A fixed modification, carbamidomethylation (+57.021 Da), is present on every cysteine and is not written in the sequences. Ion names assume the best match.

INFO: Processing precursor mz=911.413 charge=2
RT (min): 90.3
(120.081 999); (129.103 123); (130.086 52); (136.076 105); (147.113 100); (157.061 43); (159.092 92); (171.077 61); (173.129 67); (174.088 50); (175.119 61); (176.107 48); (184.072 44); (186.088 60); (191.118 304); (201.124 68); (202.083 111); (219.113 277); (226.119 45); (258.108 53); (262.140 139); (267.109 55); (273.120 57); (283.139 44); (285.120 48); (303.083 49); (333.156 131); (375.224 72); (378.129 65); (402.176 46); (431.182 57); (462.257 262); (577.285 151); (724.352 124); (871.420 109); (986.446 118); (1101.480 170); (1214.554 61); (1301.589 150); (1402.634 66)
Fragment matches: 147.11 y1 | 262.14 y2 | 375.22 y3 | 462.26 y4 | 577.29 y5 | 724.35 y6 | 871.42 y7 | 986.45 y8 | 1101.48 y9 | 1214.55 y10 | 1301.59 y11 | 1402.63 y12 | 219.11 b2 | 333.16 b3 | 129.10 y1-H2O | 130.09 y1-NH3 | 402.18 b4-H2O | 191.12 a2 | 173.13 SL-CO internal | 174.09 NS-CO internal | 184.07 NS-H2O internal | 186.09 AN internal | 201.12 SL internal | 202.08 NS internal | 273.12 ANS internal | 378.13 DDF internal | 120.08 imm. F
Best candidate: FANSTSLDDFFDSLDK
Certainty: secure
Competing matches: none
Theoretical neutral mass: 1820.8105 Da
Explained intensity: 84%
Bonds covered: 14 of 15
Residues whose order the peaks leave open: F1-A2

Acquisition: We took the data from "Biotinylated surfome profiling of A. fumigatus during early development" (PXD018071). This one is from Aspergillus fumigatus CEA10. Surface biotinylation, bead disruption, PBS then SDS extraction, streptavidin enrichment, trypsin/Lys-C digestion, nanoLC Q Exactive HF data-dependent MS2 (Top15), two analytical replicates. The sample: strain: CEA10; extract: SDS buffer extract. Peptides were produced with trypsin as the protease. The peptides were measured on Q Exactive HF.